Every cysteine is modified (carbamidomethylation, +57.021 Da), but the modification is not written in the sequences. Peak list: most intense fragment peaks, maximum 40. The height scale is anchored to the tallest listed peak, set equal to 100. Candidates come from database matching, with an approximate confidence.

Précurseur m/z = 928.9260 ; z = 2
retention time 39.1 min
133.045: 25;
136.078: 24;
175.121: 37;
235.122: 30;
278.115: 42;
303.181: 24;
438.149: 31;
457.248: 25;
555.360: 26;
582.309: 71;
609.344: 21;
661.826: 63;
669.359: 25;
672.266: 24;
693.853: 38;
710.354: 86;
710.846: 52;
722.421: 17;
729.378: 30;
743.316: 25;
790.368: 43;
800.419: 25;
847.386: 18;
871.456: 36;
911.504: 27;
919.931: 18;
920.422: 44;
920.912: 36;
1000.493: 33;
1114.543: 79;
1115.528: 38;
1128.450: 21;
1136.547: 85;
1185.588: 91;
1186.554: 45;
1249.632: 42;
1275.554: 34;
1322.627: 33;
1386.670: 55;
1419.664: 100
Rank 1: YNCPHANEAAFPFYR
Estimated confidence: secure, 99%
PTMs: only the fixed ones | Error: +14.8 ppm | Share of listed intensity explained: 58% | Backbone bonds with an ion: 12 of 14 | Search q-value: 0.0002 | Protein match: CCN family member 1 (CCN1, O00622) | Location: 357-371 | Observed mass: 1855.837 Da | Peptide ends: one end was not made by the enzyme
Labelled peaks:
133.045: 25 [C(cam) immonium];
136.078: 24 [Y immonium];
175.121: 37 [y1];
235.122: 30 [int. PH];
278.115: 42 [b2];
303.181: 24 [?];
438.149: 31 [b3];
457.248: 25 [?];
555.360: 26 [?];
582.309: 71 [y4];
609.344: 21 [?];
661.826: 63 [y11++];
669.359: 25 [?];
672.266: 24 [b5];
693.853: 38 [?];
710.354: 86 [y12++];
710.846: 52 [?];
722.421: 17 [?];
729.378: 30 [y5];
743.316: 25 [?];
790.368: 43 [y13++];
800.419: 25 [y6];
847.386: 18 [y14++];
871.456: 36 [y7];
911.504: 27 [?];
919.931: 18 [p-H2O++];
920.422: 44 [p-NH3++];
920.912: 36 [?];
1000.493: 33 [y8];
1114.543: 79 [y9];
1115.528: 38 [?];
1128.450: 21 [b10];
1136.547: 85 [?];
1185.588: 91 [y10];
1186.554: 45 [?];
1249.632: 42 [?];
1275.554: 34 [b11];
1322.627: 33 [y11];
1386.670: 55 [?];
1419.664: 100 [?]

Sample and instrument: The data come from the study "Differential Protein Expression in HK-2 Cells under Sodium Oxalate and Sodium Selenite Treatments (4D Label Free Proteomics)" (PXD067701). The sample was prepared from Homo sapiens. Recorded for this sample: strain: HK-2; material: cells. The proteins had been digested by trypsin. Acquisition: HCD on Q Exactive.